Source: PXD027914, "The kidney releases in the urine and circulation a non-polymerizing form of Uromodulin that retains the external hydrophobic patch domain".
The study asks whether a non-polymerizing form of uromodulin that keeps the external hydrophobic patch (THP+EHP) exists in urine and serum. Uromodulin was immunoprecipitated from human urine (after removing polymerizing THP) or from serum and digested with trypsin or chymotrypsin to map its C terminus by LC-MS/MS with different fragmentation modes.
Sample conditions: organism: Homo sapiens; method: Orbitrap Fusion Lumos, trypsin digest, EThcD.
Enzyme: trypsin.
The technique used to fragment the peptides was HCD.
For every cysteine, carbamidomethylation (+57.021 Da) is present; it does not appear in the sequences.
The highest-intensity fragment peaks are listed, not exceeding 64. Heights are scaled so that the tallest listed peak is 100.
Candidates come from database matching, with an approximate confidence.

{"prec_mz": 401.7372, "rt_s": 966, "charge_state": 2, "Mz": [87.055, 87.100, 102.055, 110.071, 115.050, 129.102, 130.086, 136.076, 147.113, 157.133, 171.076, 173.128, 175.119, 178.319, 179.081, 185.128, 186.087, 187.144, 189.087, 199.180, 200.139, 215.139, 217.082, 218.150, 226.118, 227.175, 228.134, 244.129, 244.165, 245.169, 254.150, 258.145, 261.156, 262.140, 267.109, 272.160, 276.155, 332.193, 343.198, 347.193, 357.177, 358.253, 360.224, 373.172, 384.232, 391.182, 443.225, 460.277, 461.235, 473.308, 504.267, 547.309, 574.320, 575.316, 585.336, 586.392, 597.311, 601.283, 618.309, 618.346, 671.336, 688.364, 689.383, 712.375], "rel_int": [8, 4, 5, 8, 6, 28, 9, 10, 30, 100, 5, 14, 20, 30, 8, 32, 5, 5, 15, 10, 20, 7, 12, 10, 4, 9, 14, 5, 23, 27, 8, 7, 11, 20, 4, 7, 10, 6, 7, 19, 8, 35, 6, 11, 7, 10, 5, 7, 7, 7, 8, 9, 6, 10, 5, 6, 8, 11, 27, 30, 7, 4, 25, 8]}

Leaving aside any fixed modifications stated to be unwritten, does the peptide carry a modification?
No, none to report.

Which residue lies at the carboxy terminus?
Lysine (K)

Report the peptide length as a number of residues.
The peptide is 8 residues long.

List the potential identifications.
LAASIAEK - confident

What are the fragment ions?
157.133 a2
185.128 b2
147.113 y1
618.346 y6
129.102 y1-H2O
689.383 y7
347.193 y3
276.155 y2
130.086 y1-NH3
547.309 y5
254.150 ASI-H2O internal
343.198 b4
272.160 ASI internal
258.145 y2-H2O
460.277 y4
102.055 immonium E

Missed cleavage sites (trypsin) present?
The peptide contains none.